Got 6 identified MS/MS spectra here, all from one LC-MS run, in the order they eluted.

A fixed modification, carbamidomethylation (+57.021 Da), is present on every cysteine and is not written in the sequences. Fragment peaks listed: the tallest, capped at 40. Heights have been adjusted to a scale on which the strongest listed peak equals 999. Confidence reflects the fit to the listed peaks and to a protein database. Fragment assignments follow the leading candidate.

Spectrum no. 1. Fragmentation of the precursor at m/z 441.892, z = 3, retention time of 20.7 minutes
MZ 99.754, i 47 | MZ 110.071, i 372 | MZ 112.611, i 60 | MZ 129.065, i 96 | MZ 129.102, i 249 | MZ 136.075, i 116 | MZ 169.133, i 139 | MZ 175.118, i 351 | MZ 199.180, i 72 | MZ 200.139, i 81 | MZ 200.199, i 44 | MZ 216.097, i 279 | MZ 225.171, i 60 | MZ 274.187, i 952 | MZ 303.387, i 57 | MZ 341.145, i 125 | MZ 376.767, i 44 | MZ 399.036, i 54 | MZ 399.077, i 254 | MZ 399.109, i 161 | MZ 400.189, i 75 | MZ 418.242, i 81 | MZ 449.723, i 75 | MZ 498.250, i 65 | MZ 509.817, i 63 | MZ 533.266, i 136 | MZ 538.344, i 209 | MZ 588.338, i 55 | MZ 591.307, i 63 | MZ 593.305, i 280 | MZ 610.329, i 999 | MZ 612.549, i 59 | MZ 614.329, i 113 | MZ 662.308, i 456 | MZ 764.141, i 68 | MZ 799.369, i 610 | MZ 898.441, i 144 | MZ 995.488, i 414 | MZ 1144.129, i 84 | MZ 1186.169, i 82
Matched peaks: 175.12 [y1]; 418.24 [y3]; 533.27 [y4]; 662.31 [y5]; 799.37 [y6]; 400.19 [y6^2]; 898.44 [y7]; 449.72 [y7^2]; 995.49 [y8]; 498.25 [y8^2]; 216.10 [b2]; 110.07 [immonium H]
Best candidate: TNLPVHEDKDR 0.99
Mods: none

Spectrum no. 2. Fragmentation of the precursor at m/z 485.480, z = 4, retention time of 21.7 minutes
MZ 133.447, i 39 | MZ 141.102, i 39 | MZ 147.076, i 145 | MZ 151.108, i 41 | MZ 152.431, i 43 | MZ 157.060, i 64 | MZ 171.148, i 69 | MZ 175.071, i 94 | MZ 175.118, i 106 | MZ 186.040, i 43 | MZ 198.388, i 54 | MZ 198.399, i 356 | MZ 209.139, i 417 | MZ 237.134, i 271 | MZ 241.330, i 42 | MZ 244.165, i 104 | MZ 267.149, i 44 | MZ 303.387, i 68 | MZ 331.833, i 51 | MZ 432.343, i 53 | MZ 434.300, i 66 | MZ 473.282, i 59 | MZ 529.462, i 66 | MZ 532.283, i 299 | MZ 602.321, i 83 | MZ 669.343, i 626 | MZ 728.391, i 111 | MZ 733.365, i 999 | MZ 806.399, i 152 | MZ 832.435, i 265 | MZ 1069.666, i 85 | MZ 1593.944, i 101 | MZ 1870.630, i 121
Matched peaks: 175.12 [y1]; 532.28 [y5]; 669.34 [y6]; 806.40 [y7]; 175.07 [b2]; 157.06 [b2-H2O]; 147.08 [a2]
Best candidate: SSSSENLNVSQHHGVNSR 0.90
Mods: none

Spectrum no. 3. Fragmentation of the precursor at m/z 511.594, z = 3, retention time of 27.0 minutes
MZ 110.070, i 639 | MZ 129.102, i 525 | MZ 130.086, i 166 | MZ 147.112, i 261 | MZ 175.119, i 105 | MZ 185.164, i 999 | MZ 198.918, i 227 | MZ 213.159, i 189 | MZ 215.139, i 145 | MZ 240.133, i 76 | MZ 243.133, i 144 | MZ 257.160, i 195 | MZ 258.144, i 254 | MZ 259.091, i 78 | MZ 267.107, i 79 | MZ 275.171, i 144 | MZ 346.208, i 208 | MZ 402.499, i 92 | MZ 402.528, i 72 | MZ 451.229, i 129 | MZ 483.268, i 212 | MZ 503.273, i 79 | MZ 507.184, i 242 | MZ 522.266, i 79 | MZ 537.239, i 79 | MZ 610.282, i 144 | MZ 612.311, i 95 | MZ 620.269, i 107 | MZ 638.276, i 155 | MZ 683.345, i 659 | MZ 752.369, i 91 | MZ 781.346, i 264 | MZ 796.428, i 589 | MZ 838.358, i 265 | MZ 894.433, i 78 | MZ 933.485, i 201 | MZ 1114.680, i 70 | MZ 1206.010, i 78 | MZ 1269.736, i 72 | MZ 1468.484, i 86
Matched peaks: 147.11 [y1]; 275.17 [y2]; 346.21 [y3]; 483.27 [y4]; 612.31 [y5]; 683.35 [y6]; 796.43 [y7]; 933.49 [y8]; 213.16 [b2]; 129.10 [y1-H2O]; 130.09 [y1-NH3]; 257.16 [y2-H2O]; 258.14 [y2-NH3]; 185.16 [a2]; 215.14 [LE-CO internal]; 243.13 [LE internal]; 259.09 [EE internal]; 267.11 [EH internal]; 451.23 [EHLA internal]; 110.07 [immonium H]
Best candidate: VLEEEHLAEHAQK 0.99
Mods: none

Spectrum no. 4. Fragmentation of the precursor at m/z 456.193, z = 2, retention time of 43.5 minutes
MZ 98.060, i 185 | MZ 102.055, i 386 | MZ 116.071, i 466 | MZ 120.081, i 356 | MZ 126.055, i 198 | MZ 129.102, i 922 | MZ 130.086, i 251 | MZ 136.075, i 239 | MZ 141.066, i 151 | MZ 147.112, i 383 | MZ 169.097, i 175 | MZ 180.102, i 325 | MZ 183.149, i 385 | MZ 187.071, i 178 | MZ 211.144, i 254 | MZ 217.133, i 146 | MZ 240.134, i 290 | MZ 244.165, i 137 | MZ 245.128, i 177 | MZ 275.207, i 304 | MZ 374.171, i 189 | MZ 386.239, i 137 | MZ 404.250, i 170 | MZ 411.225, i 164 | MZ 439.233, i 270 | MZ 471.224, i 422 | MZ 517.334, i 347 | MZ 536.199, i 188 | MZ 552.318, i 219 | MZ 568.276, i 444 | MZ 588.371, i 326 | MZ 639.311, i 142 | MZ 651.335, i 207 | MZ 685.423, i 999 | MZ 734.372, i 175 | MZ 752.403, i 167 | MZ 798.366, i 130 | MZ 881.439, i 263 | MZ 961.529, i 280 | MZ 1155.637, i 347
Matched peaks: 116.07 [y1]; 187.07 [b2]; 536.20 [b5]; 98.06 [y1-H2O]; 102.06 [immonium E]; 136.08 [immonium Y]
Best candidate: ADEGYIM(+15.99)P 0.90
Mods: oxidation on M7
Probable co-eluting peptide: LPPPFEPAIEKK (3+), giving 147.11 [y1]; 211.14 [b2]; 275.21 [y2]; 404.25 [y3]; 517.33 [y4]; 552.32 [b5]; 588.37 [y5]; 685.42 [y6]; 961.53 [y8]; 1155.64 [y10]

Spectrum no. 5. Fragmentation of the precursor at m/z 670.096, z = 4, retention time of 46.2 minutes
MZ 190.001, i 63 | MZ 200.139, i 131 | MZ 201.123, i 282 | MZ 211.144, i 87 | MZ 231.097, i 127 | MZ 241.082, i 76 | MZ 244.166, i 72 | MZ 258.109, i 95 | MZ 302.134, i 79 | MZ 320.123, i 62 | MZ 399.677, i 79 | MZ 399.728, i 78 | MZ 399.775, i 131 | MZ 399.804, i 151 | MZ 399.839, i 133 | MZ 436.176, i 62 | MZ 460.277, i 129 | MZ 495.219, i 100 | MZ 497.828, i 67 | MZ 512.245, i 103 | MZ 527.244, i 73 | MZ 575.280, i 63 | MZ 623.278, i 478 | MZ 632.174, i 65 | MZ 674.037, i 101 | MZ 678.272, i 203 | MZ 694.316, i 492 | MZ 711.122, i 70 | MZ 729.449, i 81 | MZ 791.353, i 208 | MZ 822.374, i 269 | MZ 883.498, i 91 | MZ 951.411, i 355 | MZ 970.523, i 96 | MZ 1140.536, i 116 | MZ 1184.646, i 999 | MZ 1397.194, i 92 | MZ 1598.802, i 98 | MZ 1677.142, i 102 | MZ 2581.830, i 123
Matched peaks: 460.28 [y4]; 729.45 [y7]; 1184.65 [y11]; 495.22 [b4]; 623.28 [b5]; 694.32 [b6]; 822.37 [b7]; 951.41 [b8]; 200.14 [AK internal]; 231.10 [TE internal]; 258.11 [EQ internal]; 302.13 [TEA internal]; 527.24 [PETQA internal]
Best candidate: HLDEQAQELTEAKPETQAVVIAEK 0.90
Mods: none

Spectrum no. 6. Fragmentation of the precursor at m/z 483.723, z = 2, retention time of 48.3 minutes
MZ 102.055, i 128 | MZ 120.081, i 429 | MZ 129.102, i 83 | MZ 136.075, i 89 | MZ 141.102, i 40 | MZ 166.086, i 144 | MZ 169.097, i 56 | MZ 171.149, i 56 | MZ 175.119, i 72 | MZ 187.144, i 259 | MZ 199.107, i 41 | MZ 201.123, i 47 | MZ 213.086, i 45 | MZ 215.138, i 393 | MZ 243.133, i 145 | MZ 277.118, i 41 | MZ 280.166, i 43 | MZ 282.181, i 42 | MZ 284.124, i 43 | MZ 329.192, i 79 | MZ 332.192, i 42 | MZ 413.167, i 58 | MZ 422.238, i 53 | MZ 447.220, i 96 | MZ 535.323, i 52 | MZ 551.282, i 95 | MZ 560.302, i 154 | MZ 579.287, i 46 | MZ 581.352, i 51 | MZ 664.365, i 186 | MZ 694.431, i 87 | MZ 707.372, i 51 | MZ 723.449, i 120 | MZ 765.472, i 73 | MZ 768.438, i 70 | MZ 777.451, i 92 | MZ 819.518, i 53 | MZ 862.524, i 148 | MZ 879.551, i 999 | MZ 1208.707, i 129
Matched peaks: 166.09 [y1]; 215.14 [b2]; 277.12 [y2-H2O]; 187.14 [a2]; 102.06 [immonium E]; 120.08 [immonium F]
Best candidate: TLEAEQEF 0.90
Mods: none

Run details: This sample is of Schistosoma mansoni origin. Dissected worm fragments were sonicated, denatured with RapiGest, reduced, alkylated and trypsin-digested; 700 ng of peptides per run were separated over a 90 min gradient on a Q Exactive HF in positive mode with Top16 DDA. The sample: material: esophageal fragment of adult worm; time: adult, 45 days after mouse infection. Digestion: trypsin. The peptides were measured on Q Exactive HF.